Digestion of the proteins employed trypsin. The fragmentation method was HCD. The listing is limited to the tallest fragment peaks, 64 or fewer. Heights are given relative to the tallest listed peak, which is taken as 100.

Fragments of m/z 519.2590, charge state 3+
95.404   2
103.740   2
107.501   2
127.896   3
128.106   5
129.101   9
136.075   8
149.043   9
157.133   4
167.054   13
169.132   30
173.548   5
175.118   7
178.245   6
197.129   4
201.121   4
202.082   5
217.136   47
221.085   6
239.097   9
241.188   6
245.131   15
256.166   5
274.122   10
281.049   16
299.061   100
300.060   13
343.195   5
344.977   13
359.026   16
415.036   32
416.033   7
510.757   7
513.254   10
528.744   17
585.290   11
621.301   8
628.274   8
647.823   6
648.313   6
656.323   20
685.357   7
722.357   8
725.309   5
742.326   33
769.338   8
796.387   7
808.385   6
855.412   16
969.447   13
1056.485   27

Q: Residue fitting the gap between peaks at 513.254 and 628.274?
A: The residue mass of aspartate (D) is 115.027, which matches the gap of 115.020.

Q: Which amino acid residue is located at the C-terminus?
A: It is arginine (R).

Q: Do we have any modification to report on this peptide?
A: No, none to report.

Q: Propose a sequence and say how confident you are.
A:
* IMAALSNLNDSNHR | 99%

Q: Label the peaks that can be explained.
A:
y_1: 175.118
a_2: 217.136
b_2: 245.131
AAL internal: 256.166
MAA internal: 274.122
AALS internal: 343.195
y_4: 513.254
y_9^2: 528.744
y_10^2: 585.290
y_5: 628.274
y_12-17^2: 647.823
y_12^2: 656.323
y_6-17: 725.309
y_6: 742.326
y_7: 855.412
y_8: 969.447
y_9: 1056.485